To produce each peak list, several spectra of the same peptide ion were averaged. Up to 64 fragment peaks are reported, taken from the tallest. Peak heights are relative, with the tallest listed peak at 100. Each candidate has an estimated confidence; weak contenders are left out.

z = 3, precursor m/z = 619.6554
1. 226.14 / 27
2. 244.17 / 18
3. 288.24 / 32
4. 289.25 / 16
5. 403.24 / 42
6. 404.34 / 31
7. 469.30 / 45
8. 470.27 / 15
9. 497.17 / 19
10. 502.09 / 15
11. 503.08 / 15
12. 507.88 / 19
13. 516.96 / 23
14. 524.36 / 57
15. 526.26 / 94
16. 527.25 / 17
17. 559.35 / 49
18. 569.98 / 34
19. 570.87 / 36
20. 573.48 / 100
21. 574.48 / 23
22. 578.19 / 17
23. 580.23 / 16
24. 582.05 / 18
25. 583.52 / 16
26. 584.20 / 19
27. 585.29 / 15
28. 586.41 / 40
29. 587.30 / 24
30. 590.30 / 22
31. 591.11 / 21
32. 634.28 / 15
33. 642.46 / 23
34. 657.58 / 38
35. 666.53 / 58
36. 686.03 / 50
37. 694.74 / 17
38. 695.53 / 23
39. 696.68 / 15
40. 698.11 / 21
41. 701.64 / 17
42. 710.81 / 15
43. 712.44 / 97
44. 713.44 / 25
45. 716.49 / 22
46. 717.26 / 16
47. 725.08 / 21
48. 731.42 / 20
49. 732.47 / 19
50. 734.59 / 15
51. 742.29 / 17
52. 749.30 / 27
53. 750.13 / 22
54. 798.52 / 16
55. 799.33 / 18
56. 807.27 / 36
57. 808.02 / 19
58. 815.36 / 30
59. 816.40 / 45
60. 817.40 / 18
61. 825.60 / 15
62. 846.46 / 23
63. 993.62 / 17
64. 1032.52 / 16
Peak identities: y2 +PK at 244.17, y4 +PQ at 469.30, y5 +G at 526.26, y7 +VS at 712.44, y8 +I at 825.60, y14++ at 725.08, y15++ +T[Phospho] at 815.36, b5 at 634.28, b6 +P at 731.42, b9 +ETA at 1032.52, b9++ at 516.96, b10++ +I at 573.48, b12++ +VS at 666.53, b9-H2O++ at 507.88, b10-H3PO4++ at 524.36, b12-H2O++ at 657.58, b13-H2O++ at 686.03, b14-H2O++ at 734.59, b15-H2O++ at 798.52, b14-H3PO4++ or b13++ at 694.74, b15++ or b16-H3PO4++ at 807.27, y4 iso1 at 470.27, y5 iso1 at 527.25, y7 iso1 at 713.44
Top hit: VKT[Phospho]PQPETAIVSGPQPK
Probability: 0.90
Next best: VKTPQPET[Phospho]AIVSGPQPK 0.05
PTMs: phosphorylation on T3
Intensity explained: 48%
Bonds covered: 9 of 16

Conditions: The sample was sourced from Plasmodium falciparum. MS/MS fragmentation: CID. Expect fragment mass errors of up to 0.5 m/z.